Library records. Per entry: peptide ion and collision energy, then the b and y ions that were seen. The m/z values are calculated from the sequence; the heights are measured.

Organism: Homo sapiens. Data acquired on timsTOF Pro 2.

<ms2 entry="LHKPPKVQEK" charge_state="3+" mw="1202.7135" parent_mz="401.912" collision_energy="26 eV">
<mz_array>251.15 276.16 364.72 379.25 404.21 413.25 477.29 503.28 573.35 631.38 728.43 825.48</mz_array>
<intensity_array>37.4 42.8 59.2 24.5 100.0 67.3 29.9 55.8 14.3 28.6 52.4 62.6</intensity_array>
<ion>"b2" "y2" "y6 2+" "b3" "y3" "y7 2+" "y8 2+" "y4" "b5" "y5" "y6" "y7"</ion>
</ms2>

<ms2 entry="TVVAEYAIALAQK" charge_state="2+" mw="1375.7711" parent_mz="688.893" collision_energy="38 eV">
<mz_array>275.17 300.19 346.21 459.29 500.27 530.33 643.41 663.33 714.45 877.51 1006.56 1077.59 1176.66</mz_array>
<intensity_array>55.7 31.6 30.4 91.2 12.7 100.0 68.4 53.2 45.6 34.2 49.4 81.0 64.6</intensity_array>
<ion>"y2" "b3" "y3" "y4" "b5" "y5" "y6" "b6" "y7" "y8" "y9" "y10" "y11"</ion>
</ms2>

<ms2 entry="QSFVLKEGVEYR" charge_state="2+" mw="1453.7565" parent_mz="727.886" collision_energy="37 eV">
<mz_array>338.18 462.23 575.32 623.31 752.36 832.46 880.45 993.54</mz_array>
<intensity_array>29.8 31.0 54.8 81.0 13.1 26.2 100.0 71.4</intensity_array>
<ion>"y2" "b4" "b5" "y5" "y6" "b7" "y7" "y8"</ion>
</ms2>

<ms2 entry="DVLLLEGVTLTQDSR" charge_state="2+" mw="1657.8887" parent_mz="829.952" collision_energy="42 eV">
<mz_array>262.15 328.19 377.18 441.27 505.24 554.35 606.28 683.40 719.37 740.42 820.42 839.49 919.48 940.53 976.51 1105.55 1218.63 1331.72</mz_array>
<intensity_array>28.0 74.0 33.5 100.0 10.0 38.5 34.5 39.0 6.0 11.0 50.0 32.5 13.0 11.5 36.5 36.0 28.0 35.5</intensity_array>
<ion>"y2" "b3" "y3" "b4" "y4" "b5" "y5" "b6" "y6" "b7" "y7" "b8" "y8" "b9" "y9" "y10" "y11" "y12"</ion>
</ms2>

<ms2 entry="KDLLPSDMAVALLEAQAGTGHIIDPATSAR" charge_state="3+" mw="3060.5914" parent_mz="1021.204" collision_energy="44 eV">
<mz_array>470.30 486.25 540.79 602.33 654.38 717.35 830.44 847.93 900.45 943.52 963.01 1081.58 1147.10 1204.62 1230.64 1254.68 1295.67 1296.66 1467.26 1695.90</mz_array>
<intensity_array>62.9 49.1 81.9 100.0 32.8 48.3 25.0 21.6 9.5 18.1 50.9 19.0 47.4 19.0 18.1 10.3 9.5 9.5 32.8 8.6</intensity_array>
<ion>"b4" "b9 2+" "y10 2+" "y6" "b6" "y7" "y8" "y17 2+" "b8" "y9" "b19 2+" "y22 2+" "y23 2+" "y24 2+" "b24 2+" "b12" "y13" "y26 2+" "y29 2+" "b16"</ion>
</ms2>

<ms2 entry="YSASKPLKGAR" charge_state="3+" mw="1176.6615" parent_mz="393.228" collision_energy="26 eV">
<mz_array>303.18 321.21 385.26 431.27 502.28 507.81 544.36 641.41 856.54</mz_array>
<intensity_array>19.3 18.5 28.9 36.8 18.0 6.8 12.8 100.0 13.1</intensity_array>
<ion>"y3" "y6 2+" "y7 2+" "y4" "b10 2+" "y10 2+" "y5" "y6" "y8"</ion>
</ms2>

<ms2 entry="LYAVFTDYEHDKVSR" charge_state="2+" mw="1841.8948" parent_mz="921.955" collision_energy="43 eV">
<mz_array>277.15 348.19 361.22 489.31 741.40 870.44 1033.51 1148.53 1249.58 1396.65 1668.79</mz_array>
<intensity_array>21.3 42.6 96.7 19.7 34.4 41.0 100.0 54.1 77.1 95.1 44.3</intensity_array>
<ion>"b2" "b3" "y3" "y4" "y6" "y7" "y8" "y9" "y10" "y11" "b14"</ion>
</ms2>

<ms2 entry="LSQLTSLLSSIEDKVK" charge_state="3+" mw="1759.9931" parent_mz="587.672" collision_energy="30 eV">
<mz_array>374.28 409.73 489.30 509.79 609.85 618.35 630.35 660.37 716.92 731.43 743.43 818.46 824.46 905.49 1018.58 1131.66 1319.74 1432.83</mz_array>
<intensity_array>39.2 40.5 78.5 100.0 27.9 93.7 13.9 91.2 73.4 77.2 13.9 53.2 53.2 58.3 65.8 54.4 13.9 12.7</intensity_array>
<ion>"y3" "y7 2+" "y4" "y9 2+" "y11 2+" "y5" "b6" "y12 2+" "y13 2+" "y6" "b7" "y7" "y15 2+" "y8" "y9" "y10" "y12" "y13"</ion>
</ms2>

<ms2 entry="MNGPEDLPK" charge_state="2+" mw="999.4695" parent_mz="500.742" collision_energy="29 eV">
<mz_array>244.17 357.25 472.28 698.37 755.39 869.44</mz_array>
<intensity_array>61.2 22.4 34.3 100.0 77.6 14.9</intensity_array>
<ion>"y2" "y3" "y4" "y6" "y7" "y8"</ion>
</ms2>

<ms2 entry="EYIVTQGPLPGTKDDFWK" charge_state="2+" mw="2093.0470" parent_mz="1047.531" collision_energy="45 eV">
<mz_array>293.11 406.20 480.26 505.27 595.29 606.31 710.31 791.39 838.41 996.48 1001.53 1093.53 1303.67 1360.69 1488.75 1589.80</mz_array>
<intensity_array>54.6 77.3 43.3 32.0 73.2 100.0 11.3 22.7 59.8 20.6 39.2 54.6 26.8 38.1 28.9 46.4</intensity_array>
<ion>"b2" "b3" "y3" "b4" "y4" "b5" "y5" "b7" "y6" "y8" "b9" "y9" "y11" "y12" "y13" "y14"</ion>
</ms2>